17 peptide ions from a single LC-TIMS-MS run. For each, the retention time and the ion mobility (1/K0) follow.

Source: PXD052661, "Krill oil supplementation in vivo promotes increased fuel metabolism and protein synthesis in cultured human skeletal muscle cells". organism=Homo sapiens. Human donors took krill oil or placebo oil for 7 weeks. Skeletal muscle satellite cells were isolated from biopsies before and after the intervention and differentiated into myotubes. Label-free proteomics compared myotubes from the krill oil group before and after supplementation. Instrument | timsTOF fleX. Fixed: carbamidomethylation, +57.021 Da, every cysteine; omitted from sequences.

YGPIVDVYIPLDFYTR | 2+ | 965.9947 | 51.8 min | 1.054
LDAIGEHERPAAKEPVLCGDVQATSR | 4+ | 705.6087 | 19.1 min | 0.880
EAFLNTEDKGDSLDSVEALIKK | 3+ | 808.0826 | 36.3 min | 0.966
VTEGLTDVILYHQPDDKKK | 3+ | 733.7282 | 23.5 min | 0.867
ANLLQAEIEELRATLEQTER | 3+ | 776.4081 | 56.0 min | 0.864
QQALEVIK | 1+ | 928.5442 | 16.9 min | 1.274
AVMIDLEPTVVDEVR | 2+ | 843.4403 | 41.5 min | 0.991
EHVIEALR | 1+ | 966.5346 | 12.5 min | 1.271
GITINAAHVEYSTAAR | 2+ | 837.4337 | 21.0 min | 1.017
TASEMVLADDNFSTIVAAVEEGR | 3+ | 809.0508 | 55.4 min | 0.949
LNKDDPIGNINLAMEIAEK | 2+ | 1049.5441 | 39.6 min | 1.093
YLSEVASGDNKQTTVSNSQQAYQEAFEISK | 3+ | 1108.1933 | 29.2 min | 0.973
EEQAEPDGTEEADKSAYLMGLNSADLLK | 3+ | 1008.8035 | 39.8 min | 1.065
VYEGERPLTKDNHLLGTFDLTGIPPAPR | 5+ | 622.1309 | 35.7 min | 0.889
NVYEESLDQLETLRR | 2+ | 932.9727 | 32.6 min | 1.041
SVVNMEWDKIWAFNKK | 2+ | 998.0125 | 37.9 min | 1.112
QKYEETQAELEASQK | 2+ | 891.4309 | 11.0 min | 0.987